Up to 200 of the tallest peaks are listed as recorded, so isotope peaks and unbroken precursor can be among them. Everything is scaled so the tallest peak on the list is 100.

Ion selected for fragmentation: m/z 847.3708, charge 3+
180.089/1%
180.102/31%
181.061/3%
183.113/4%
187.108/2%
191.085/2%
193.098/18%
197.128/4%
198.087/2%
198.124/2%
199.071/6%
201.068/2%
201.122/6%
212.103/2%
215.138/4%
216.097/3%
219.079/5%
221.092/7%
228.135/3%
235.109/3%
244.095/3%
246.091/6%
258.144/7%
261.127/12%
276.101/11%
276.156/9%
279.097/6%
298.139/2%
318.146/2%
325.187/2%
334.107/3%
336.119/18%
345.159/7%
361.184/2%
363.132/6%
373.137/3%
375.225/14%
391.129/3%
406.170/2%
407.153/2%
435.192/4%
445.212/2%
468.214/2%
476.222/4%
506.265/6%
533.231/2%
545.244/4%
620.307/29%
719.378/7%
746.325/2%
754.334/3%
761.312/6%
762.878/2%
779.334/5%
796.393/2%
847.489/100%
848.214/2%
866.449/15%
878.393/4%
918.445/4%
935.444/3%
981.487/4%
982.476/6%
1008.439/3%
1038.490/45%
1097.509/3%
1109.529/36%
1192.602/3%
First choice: IM[+15.9949]QSSSEVGYDAM[+15.9949]AGDFVNMVEK, probability 0.99
Modified residues: oxidation on M2 and oxidation on M13
Monoisotopic mass: 2539.0917 Da
Protein: 60 kDa heat shock protein, mitochondrial (HSPD1, P10809)
Organism: Homo sapiens
Stretches of unproven order: I1-M2, Q3-S4, S5-E7, G9-M13, G15-D16, E22-K23
Explained peaks:
ion	m/z
y9	1038.490
y10	1109.529
y5	620.307
internal GY-CO	193.098
internal GYD	336.119
y7	866.449
y3	375.225
b2	261.127
internal M[+15.9949]Q	276.101
y2	276.156
y6	719.378
internal GY	221.092
internal VNM	345.159
y2-H2O	258.144
internal NM	246.091
b7-H2O	761.312
internal YD	279.097
internal M[+15.9949]QS	363.132
y4	506.265
b7	779.334
internal AM[+15.9949]	219.079
b2-CH4SO	197.128
b8	878.393
internal VGYD	435.192
b5-H2O	545.244
b4	476.222
internal DAM[+15.9949]	334.107
internal AGD	244.095
internal QS	216.097
internal M[+15.9949]AGD	391.129
internal AM[+15.9949]-CO	191.085
b3-CH4SO	325.187
internal QS-H2O	198.087

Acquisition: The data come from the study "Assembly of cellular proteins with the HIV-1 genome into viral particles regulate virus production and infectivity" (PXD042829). The analysed material came from Homo sapiens. Conditions of this sample: strain: SupT1; material: Flag immunoprecipitate from cell lysate. The digest was prepared with trypsin. Mass spectrometer used: Q Exactive. Note that fragments of known charge are reported as if singly charged.